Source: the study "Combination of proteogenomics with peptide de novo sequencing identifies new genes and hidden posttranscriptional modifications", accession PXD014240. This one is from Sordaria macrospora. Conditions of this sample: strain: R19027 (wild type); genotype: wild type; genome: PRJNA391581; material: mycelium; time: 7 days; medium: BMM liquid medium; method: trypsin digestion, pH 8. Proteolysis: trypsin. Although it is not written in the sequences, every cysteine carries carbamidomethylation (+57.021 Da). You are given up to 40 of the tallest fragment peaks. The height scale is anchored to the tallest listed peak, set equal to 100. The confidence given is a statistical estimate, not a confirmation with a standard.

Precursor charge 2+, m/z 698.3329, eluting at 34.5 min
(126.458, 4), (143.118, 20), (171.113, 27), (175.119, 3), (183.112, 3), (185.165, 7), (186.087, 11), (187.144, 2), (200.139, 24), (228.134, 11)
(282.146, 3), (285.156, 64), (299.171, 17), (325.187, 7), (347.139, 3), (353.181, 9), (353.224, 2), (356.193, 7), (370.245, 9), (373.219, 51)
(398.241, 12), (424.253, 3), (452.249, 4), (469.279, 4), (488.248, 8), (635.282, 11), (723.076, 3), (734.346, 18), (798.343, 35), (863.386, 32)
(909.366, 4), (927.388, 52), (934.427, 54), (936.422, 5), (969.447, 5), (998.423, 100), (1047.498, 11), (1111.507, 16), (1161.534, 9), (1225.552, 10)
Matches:
#1 VANLAEYM(ox)DPTR (99%)
Modifications: oxidation on M8
Calculated monoisotopic mass: 1394.6500 Da
Precursor mass error: +0.9 ppm
Cleavages seen: 9 of 11
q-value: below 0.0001
Neutral mass: 1394.651 Da
Fragment ions:
ion	m/z
a2	143.118
b2	171.113
y1	175.119
int AN	186.087
int NL-CO	200.139
int NL	228.134
b3	285.156
int ANL	299.171
y3-NH3	356.193
a4	370.245
y3	373.219
b4	398.241
b5-NH3	452.249
b5	469.279
y4	488.248
y5	635.282
y6-CH4SO	734.346
y6	798.343
y7-CH4SO	863.386
y7	927.388
y8-CH4SO	934.427
y8	998.423
y9	1111.507
y10	1225.552